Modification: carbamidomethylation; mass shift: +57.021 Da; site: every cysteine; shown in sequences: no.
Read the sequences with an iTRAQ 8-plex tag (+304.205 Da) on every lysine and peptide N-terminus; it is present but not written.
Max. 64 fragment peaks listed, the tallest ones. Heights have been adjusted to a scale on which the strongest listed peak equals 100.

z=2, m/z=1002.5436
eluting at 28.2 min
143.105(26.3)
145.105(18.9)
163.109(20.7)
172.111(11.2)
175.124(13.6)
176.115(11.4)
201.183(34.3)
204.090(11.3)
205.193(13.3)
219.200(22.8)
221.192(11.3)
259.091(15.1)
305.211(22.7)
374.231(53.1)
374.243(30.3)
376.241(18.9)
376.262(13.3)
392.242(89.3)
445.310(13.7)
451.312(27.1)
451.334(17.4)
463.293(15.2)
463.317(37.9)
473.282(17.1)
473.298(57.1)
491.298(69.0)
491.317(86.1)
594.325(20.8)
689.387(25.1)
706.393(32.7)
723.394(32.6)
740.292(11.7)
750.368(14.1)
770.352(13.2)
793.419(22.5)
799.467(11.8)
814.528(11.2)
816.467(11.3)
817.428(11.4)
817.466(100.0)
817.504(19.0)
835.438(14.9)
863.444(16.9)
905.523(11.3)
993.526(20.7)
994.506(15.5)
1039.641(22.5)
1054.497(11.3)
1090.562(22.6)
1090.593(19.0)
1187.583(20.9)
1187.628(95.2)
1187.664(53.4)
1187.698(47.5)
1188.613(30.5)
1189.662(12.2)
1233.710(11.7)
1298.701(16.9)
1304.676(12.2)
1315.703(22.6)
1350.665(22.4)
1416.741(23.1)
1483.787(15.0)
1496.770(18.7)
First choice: SVPTQPPSLSPSFLSR - firm
PTMs: only the fixed ones; Elemental formula: C83[13C]7H146N23[15N]O27; Explained intensity: 46%; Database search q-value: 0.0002; Protein: MBD domain-containing protein (Ahy_B05g078970, A0A444Z8P1); Position in protein: 1084-1099; Organism: Arachis hypogaea; Observed mass: 2003.073 Da
Peak labels:
175.124 → y1
706.393 → y6
793.419 → y7
993.526 → y9
1090.593 → y10
1187.628 → y11
594.325 → y11 2+
1315.703 → y12
1416.741 → y13
392.242 → b1
491.317 → b2
689.387 → b4
817.466 → b5
1298.701 → b10
1496.770 → y14-NH3
473.298 → b2-H2O
799.467 → b5-H2O
463.317 → a2
305.211 → cleaved tag
1188.613 → y11 isotope

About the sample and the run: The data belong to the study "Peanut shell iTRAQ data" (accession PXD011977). The analysed material came from Arachis hypogaea. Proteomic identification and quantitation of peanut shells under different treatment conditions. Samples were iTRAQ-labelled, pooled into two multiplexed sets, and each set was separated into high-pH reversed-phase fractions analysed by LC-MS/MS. Sample conditions: run type: fraction series; material: shell; extract: high-pH reversed-phase peptide fraction; itraq channels: mixed treatment conditions. Proteolysis was carried out with trypsin. The mass spectrometer was TripleTOF 5600.